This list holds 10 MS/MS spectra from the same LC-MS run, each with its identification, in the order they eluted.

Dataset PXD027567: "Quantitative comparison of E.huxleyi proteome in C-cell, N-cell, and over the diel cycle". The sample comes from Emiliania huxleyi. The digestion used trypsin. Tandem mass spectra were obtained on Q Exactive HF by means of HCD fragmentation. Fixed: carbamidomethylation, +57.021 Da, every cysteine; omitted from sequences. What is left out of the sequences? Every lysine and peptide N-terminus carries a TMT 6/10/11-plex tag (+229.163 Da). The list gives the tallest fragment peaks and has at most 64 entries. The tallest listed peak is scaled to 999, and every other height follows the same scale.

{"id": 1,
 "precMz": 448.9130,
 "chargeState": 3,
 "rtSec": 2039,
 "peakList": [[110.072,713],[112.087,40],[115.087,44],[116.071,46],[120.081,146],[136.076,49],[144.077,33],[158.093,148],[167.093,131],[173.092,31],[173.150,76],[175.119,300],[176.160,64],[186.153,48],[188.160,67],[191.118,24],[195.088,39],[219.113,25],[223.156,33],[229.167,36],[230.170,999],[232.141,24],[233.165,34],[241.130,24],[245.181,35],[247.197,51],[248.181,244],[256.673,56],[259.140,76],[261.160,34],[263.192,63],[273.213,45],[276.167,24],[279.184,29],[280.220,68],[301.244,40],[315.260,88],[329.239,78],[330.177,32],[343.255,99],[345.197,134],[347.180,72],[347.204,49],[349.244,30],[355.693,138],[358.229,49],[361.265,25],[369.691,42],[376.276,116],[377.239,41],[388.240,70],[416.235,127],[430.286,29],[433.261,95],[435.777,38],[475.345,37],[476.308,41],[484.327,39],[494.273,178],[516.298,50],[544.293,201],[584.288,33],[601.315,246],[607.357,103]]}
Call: DAQGHIFATR 0.99
Calculated mass: 1343.7149 Da; Precursor mass error: +1.7 ppm; Neutral mass: 1343.717 Da; Residues whose order the peaks leave open: none
Marked peaks: 175.119 y_1 | 276.167 y_2 | 347.204 y_3 | 494.273 y_4 | 607.357 y_5 | 345.197 b_1 | 416.235 b_2 | 544.293 b_3 | 601.315 b_4 | 369.691 b_5(2+) | 158.093 y_1-NH3 | 259.140 y_2-NH3 | 330.177 y_3-NH3 | 584.288 b_4-NH3 | 388.240 a_2 | 516.298 a_3 | 167.093 int. GH-CO | 173.092 int. AT | 191.118 int. FA-CO | 195.088 int. GH | 219.113 int. FA | 233.165 int. IF-CO | 261.160 int. IF | 110.072 Imm-H | 112.087 Imm-R-NH3 | 120.081 Imm-F | 230.170 intact tag

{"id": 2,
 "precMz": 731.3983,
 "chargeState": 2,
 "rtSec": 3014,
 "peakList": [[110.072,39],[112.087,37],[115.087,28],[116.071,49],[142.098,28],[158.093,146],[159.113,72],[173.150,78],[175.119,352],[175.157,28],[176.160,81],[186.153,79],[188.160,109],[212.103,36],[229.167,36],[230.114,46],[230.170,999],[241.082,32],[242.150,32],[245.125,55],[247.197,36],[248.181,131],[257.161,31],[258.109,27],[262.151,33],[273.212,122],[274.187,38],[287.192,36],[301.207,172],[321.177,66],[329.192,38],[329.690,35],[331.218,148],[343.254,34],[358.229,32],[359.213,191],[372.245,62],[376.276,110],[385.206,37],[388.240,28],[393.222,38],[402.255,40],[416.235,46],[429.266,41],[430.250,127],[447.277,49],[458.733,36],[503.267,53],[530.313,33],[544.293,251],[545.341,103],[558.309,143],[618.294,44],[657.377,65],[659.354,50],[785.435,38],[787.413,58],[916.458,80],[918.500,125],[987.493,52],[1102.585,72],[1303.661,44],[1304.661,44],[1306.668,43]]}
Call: AAGDLQSSGALSR 0.99
Calculated mass: 1460.7786 Da; Precursor mass error: +2.3 ppm; Neutral mass: 1460.782 Da; Residues whose order the peaks leave open: S7-L11
Marked peaks: 175.119 y_1 | 262.151 y_2 | 918.500 y_9 | 301.207 b_1 | 372.245 b_2 | 429.266 b_3 | 544.293 b_4 | 657.377 b_5 | 785.435 b_6 | 158.093 y_1-NH3 | 245.125 y_2-NH3 | 659.354 y_7-H2O | 787.413 y_8-H2O | 273.212 a_1 | 242.150 int. GAL | 112.087 Imm-R-NH3 | 230.170 intact tag

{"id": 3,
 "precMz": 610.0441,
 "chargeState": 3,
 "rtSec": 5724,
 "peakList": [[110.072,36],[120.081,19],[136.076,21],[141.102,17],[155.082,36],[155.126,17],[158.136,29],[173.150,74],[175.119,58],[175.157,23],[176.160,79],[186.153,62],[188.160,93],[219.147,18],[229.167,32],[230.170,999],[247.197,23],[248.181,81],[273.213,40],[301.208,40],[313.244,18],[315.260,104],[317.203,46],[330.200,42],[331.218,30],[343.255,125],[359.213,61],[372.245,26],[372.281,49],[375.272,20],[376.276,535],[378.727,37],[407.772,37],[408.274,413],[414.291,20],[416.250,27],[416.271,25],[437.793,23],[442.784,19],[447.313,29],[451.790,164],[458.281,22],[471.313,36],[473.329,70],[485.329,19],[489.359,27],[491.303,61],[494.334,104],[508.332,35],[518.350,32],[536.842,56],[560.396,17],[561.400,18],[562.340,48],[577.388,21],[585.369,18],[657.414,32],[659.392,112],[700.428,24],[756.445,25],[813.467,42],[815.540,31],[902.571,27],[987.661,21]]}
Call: IKDSIGPPADK 0.99
Calculated mass: 1827.1074 Da; Precursor mass error: +1.7 ppm; Neutral mass: 1827.110 Da; Residues whose order the peaks leave open: K2-D3
Marked peaks: 376.276 y_1 | 491.303 y_2 | 562.340 y_3 | 659.392 y_4 | 330.200 y_4(2+) | 756.445 y_5 | 378.727 y_5(2+) | 813.467 y_6 | 343.255 b_1 | 815.540 b_3 | 408.274 b_3(2+) | 902.571 b_4 | 451.790 b_4(2+) | 508.332 b_5(2+) | 536.842 b_6(2+) | 585.369 b_7(2+) | 442.784 b_4-H2O(2+) | 315.260 a_1 | 155.082 int. GP | 230.170 intact tag

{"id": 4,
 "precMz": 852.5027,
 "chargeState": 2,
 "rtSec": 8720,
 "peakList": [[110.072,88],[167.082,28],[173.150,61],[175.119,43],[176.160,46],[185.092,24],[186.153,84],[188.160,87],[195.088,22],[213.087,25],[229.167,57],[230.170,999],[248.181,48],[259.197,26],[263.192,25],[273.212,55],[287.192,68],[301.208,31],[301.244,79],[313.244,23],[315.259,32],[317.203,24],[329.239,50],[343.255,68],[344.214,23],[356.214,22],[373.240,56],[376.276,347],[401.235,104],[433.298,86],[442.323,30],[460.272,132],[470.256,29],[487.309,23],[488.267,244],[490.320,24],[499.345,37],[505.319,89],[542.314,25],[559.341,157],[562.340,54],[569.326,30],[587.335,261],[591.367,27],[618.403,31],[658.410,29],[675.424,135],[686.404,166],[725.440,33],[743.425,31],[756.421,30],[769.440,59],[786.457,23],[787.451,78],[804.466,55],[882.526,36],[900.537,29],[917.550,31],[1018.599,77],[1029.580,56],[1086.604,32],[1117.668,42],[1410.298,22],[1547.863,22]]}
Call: GNSVVTIEGLEK 0.99
Calculated mass: 1702.9871 Da; Precursor mass error: +2.2 ppm; Protein: Small nuclear ribonucleoprotein G (EHUX00137_LOCUS47632, A0A7S3U1C0); Neutral mass: 1702.991 Da; Residues whose order the peaks leave open: none
Marked peaks: 376.276 y_1 | 505.319 y_2 | 618.403 y_3 | 675.424 y_4 | 804.466 y_5 | 917.550 y_6 | 1018.599 y_7 | 1117.668 y_8 | 559.341 y_8(2+) | 287.192 b_1 | 401.235 b_2 | 488.267 b_3 | 587.335 b_4 | 686.404 b_5 | 787.451 b_6 | 900.537 b_7 | 1029.580 b_8 | 1086.604 b_9 | 487.309 y_2-H2O | 786.457 y_5-H2O | 470.256 b_3-H2O | 569.326 b_4-H2O | 769.440 b_6-H2O | 882.526 b_7-H2O | 259.197 a_1 | 373.240 a_2 | 460.272 a_3 | 658.410 a_5 | 230.170 intact tag

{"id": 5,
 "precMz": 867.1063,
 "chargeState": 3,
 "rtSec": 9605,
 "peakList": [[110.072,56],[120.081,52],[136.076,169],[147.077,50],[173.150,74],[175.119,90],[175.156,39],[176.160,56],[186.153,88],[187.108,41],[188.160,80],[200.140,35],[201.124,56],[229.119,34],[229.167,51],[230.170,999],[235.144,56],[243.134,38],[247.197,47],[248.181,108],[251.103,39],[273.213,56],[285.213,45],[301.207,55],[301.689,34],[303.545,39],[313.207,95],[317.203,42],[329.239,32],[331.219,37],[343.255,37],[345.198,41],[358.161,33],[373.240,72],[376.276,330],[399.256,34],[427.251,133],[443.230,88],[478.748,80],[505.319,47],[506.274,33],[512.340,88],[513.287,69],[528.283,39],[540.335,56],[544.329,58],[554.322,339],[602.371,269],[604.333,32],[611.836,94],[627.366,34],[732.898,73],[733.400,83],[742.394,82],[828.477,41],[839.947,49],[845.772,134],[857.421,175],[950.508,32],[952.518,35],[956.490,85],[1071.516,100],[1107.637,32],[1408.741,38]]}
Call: M(ox)NLSDDVDLEDYVSRPEK 0.90
Calculated mass: 2598.2889 Da; Precursor mass error: +3.1 ppm; Neutral mass: 2598.297 Da; Residues whose order the peaks leave open: M1-L3, S4-D6, V7-D8, L9-E10, Y12-R15
Marked peaks: 376.276 y_1 | 505.319 y_2 | 602.371 y_3 | 301.689 y_3(2+) | 1107.637 y_7 | 554.322 y_7(2+) | 611.836 y_8(2+) | 732.898 y_10(2+) | 839.947 y_12(2+) | 604.333 b_3 | 828.477 y_5-NH3 | 427.251 b_2-CH4SO | 540.335 b_3-CH4SO | 627.366 b_4-CH4SO | 742.394 b_5-CH4SO | 857.421 b_6-CH4SO | 956.490 b_7-CH4SO | 1071.516 b_8-CH4SO | 845.772 precursor-CH4SO(3+) | 358.161 int. DLE | 506.274 int. YVSR | 136.076 Imm-Y | 230.170 intact tag | 733.400 y_10(2+)+i

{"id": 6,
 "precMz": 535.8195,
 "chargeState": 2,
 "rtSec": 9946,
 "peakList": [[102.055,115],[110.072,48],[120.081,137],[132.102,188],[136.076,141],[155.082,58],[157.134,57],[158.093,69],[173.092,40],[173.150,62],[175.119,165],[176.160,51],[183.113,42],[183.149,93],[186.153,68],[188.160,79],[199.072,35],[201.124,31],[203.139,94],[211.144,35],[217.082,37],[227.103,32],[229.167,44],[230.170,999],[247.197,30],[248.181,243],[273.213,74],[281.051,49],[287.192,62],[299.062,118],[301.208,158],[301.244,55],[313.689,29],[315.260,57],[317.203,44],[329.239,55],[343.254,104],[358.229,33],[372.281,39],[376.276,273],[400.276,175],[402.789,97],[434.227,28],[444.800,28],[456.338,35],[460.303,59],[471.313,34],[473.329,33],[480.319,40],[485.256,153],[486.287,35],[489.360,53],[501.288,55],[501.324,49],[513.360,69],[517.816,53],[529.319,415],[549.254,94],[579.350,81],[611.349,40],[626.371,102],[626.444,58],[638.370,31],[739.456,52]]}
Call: AVEPIEAL 0.99
Calculated mass: 1069.6222 Da; Precursor mass error: +2.1 ppm; Neutral mass: 1069.624 Da; Residues whose order the peaks leave open: none
Marked peaks: 132.102 y_1 | 203.139 y_2 | 301.208 b_1 | 400.276 b_2 | 529.319 b_3 | 626.371 b_4 | 739.456 b_5 | 273.213 a_1 | 372.281 a_2 | 501.324 a_3 | 102.055 Imm-E | 230.170 intact tag

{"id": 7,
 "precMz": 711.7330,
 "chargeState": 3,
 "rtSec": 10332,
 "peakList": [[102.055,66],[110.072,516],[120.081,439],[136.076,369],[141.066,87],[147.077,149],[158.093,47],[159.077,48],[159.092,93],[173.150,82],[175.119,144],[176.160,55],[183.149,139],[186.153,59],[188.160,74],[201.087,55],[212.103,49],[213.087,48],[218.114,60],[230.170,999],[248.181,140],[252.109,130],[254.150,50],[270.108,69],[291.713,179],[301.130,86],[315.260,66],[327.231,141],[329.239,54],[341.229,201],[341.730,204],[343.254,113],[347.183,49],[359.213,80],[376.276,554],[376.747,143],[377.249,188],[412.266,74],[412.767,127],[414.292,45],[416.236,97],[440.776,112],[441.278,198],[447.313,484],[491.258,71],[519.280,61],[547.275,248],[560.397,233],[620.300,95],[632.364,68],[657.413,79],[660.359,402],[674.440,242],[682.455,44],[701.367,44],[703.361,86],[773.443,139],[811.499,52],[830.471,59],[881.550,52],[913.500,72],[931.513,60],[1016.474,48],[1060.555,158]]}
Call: EGMLIGTEVYHNLAK 0.99
Calculated mass: 2132.1706 Da; Precursor mass error: +3.1 ppm; Protein: phosphopyruvate hydratase (EMIHUDRAFT_465926, R1D5G4); Neutral mass: 2132.177 Da; Residues whose order the peaks leave open: V9-Y10
Marked peaks: 376.276 y_1 | 447.313 y_2 | 560.397 y_3 | 674.440 y_4 | 811.499 y_5 | 359.213 b_1 | 416.236 b_2 | 547.275 b_3 | 660.359 b_4 | 773.443 b_5 | 830.471 b_6 | 931.513 b_7 | 1060.555 b_8 | 657.413 y_4-NH3 | 913.500 b_7-H2O | 519.280 a_3 | 632.364 a_4 | 141.066 int. GT-H2O | 159.077 int. GT | 252.109 int. HN | 301.130 int. YH | 102.055 Imm-E | 110.072 Imm-H | 136.076 Imm-Y | 230.170 intact tag

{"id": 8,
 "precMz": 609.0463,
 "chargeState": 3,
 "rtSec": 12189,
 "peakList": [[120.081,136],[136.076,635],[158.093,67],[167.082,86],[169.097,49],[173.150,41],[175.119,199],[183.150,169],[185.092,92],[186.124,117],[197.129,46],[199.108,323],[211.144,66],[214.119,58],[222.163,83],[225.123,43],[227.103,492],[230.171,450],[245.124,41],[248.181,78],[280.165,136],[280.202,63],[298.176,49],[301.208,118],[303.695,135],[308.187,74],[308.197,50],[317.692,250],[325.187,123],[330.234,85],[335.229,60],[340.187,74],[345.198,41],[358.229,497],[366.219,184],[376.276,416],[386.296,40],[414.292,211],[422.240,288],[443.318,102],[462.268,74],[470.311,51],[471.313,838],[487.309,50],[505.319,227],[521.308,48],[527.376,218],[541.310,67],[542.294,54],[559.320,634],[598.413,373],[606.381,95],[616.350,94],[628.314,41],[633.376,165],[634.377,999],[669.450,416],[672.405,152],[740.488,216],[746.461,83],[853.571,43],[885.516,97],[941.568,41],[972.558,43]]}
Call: ALIAAALPELQEK 0.99
Calculated mass: 1824.1126 Da; Precursor mass error: +2.4 ppm; Neutral mass: 1824.117 Da; Residues whose order the peaks leave open: P8-E9
Marked peaks: 376.276 y_1 | 505.319 y_2 | 633.376 y_3 | 746.461 y_4 | 972.558 y_6 | 301.208 b_1 | 414.292 b_2 | 527.376 b_3 | 598.413 b_4 | 669.450 b_5 | 740.488 b_6 | 853.571 b_7 | 487.309 y_2-H2O | 616.350 y_3-NH3 | 308.187 y_3-H2O(2+) | 386.296 a_2 | 214.119 int. AAA | 340.187 int. LPE | 230.171 intact tag
Likely also present: QIYPPINVLPSLSR (3+, m/z 609.36): 175.119 y_1 | 462.268 y_4 | 471.313 b_2 | 559.320 y_5 | 634.377 b_3 | 672.405 y_6 | 885.516 y_8 | 941.568 b_6

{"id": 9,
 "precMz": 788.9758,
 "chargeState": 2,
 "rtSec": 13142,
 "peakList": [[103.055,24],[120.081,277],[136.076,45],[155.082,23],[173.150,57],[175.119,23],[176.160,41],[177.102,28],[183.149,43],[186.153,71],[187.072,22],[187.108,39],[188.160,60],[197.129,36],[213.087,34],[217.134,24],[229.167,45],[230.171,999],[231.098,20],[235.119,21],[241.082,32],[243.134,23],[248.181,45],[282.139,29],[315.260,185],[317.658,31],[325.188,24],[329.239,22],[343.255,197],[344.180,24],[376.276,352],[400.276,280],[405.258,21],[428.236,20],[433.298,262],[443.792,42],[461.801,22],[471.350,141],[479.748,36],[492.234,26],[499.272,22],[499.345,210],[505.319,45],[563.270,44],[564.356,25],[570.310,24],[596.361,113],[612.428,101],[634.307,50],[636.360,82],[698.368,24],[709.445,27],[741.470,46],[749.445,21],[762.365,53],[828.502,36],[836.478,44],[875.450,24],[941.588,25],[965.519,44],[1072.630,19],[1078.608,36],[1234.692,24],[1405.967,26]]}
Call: IGVIESLMEK 0.99
Calculated mass: 1575.9312 Da; Precursor mass error: +3.7 ppm; Protein: Phosphoglycerate kinase (PGK_1, R1FZ52); Neutral mass: 1575.937 Da; Residues whose order the peaks leave open: none
Marked peaks: 376.276 y_1 | 505.319 y_2 | 636.360 y_3 | 749.445 y_4 | 836.478 y_5 | 965.519 y_6 | 1078.608 y_7 | 1234.692 y_9 | 343.255 b_1 | 400.276 b_2 | 499.345 b_3 | 612.428 b_4 | 741.470 b_5 | 828.502 b_6 | 941.588 b_7 | 1072.630 b_8 | 315.260 a_1 | 471.350 a_3 | 230.171 intact tag
Likely also present: M(ox)DAAQLTEEGFFAIYGK (3+, m/z 789.08): 433.298 y_2 | 492.234 b_2 | 563.270 b_3 | 596.361 y_3 | 634.307 b_4 | 709.445 y_4 | 762.365 b_5 | 875.450 b_6

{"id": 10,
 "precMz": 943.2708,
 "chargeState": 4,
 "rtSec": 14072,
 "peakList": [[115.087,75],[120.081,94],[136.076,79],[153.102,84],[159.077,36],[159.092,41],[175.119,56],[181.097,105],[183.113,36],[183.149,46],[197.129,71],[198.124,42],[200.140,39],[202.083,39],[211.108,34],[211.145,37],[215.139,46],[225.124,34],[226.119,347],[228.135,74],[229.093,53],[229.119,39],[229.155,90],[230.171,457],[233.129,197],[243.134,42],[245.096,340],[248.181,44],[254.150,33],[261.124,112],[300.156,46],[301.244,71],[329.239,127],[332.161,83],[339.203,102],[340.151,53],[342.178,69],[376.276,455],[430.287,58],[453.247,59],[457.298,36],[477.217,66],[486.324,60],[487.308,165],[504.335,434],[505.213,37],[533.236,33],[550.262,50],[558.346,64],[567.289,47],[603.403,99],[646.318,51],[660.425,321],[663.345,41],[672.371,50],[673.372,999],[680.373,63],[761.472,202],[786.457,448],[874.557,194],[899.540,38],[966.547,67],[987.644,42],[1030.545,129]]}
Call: VTGADIPM(ox)PYASNLEIDALPQINNIITGVQK 0.90
Calculated mass: 3769.0378 Da; Precursor mass error: +4.3 ppm; Neutral mass: 3769.054 Da; Residues whose order the peaks leave open: P7-M8, P9-N24
Marked peaks: 376.276 y_1 | 504.335 y_2 | 603.403 y_3 | 660.425 y_4 | 761.472 y_5 | 874.557 y_6 | 987.644 y_7 | 329.239 b_1 | 430.287 b_2 | 487.308 b_3 | 558.346 b_4 | 673.372 b_5 | 786.457 b_6 | 1030.545 b_8 | 486.324 y_2-H2O | 966.547 b_8-CH4SO | 301.244 a_1 | 159.077 int. TG | 183.149 int. IP-CO | 197.129 int. IT-H2O | 198.124 int. PQ-CO | 200.140 int. NL-CO | 202.083 int. SN | 211.145 int. IP | 215.139 int. IT | 225.124 int. LE-H2O | 226.119 int. PQ | 228.135 int. NL | 229.093 int. NN | 229.119 int. DI | 233.129 int. PY-CO | 243.134 int. LE | 245.096 int. PM(ox) | 261.124 int. PY | 300.156 int. ADI | 332.161 int. PYA | 339.203 int. LPQ | 342.178 int. INN | 453.247 int. PQIN | 505.213 int. PM(ox)PY | 533.236 int. PYASN | 567.289 int. PQINN | 646.318 int. PYASNL | 680.373 int. PQINNI | 136.076 Imm-Y | 230.171 intact tag